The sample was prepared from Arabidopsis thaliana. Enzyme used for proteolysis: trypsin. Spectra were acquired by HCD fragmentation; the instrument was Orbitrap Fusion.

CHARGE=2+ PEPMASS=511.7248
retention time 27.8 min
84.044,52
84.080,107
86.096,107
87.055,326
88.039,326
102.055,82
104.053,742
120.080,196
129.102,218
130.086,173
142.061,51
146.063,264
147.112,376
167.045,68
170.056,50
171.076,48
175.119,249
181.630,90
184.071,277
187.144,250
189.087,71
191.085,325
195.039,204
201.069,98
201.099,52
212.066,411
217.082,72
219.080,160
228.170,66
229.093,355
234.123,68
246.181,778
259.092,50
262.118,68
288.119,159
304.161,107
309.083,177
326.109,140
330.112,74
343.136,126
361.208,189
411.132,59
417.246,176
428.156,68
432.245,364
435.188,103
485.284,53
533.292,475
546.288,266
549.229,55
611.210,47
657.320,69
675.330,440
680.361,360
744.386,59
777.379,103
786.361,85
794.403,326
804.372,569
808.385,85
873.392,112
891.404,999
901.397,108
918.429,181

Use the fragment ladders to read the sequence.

In neutral form, the 2+ precursor at m/z 511.7248 has a mass of 1021.435 Da.

The y series is read from the C-terminus and starts from water plus a proton (19.018):
y1 175.119: +156.101 = R
y2 304.161: +129.042 = E
y3 417.246: +113.085 = L/I
y4 546.288: +129.042 = E
y5 675.330: +129.042 = E
y6 804.372: +129.042 = E
y7 891.404: +87.032 = S
From the last y ion up to MH+: 131.04 = M

Record: peptide MSEEELER, matched; mass 1021.439 Da, calculated. The steps do not tell L from I, so the letters chosen there are not shown by the ladders.

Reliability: 0.99
Peak assignments:
y1: 175.119
y2: 304.161
y3: 417.246
y4: 546.288
y5: 675.330
y6: 804.372
y7: 891.404
b2: 219.080
y5-H2O: 657.320
y6-H2O: 786.361
y7-H2O: 873.392
b2-H2O: 201.069
b3-H2O: 330.112
a2: 191.085
E-H2O immonium: 84.044
L/I immonium: 86.096
E immonium: 102.055
M immonium: 104.053